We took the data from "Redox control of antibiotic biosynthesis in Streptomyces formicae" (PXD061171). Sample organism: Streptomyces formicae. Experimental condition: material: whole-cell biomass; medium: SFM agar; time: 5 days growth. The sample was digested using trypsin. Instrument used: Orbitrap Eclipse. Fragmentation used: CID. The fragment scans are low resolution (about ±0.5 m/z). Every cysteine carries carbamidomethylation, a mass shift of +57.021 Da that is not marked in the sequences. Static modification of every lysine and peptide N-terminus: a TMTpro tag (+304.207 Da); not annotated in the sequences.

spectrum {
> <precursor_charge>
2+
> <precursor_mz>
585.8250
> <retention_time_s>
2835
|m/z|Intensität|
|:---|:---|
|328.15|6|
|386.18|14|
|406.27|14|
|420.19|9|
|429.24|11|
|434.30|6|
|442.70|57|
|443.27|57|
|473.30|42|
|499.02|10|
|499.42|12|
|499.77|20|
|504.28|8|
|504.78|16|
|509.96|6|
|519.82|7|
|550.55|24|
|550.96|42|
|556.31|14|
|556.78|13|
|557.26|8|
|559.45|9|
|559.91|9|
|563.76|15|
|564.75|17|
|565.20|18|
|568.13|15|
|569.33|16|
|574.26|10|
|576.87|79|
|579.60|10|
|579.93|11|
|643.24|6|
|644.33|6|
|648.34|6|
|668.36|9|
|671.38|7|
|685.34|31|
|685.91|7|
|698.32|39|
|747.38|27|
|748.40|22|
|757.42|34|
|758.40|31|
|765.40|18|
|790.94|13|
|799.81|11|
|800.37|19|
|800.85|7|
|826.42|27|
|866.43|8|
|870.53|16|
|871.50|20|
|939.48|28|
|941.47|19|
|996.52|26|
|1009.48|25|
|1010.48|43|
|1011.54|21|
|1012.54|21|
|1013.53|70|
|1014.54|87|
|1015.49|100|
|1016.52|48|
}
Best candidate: TYEQLGR
How sure: 99%
Modified residues: only the fixed ones; Theoretical neutral mass: 1169.6365 Da; Matched intensity: 22%; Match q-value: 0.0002; Organism: Streptomyces formicae; Neutral mass: 1169.635 Da
Fragment assignments: 328.15 y(3)-NH3, 406.27 b(1), 473.30 y(4), 569.33 b(2), 576.87 prec-H2O++, 698.32 b(3), 747.38 y(6)-H2O, 765.40 y(6), 826.42 b(4), 939.48 b(5), 996.52 b(6)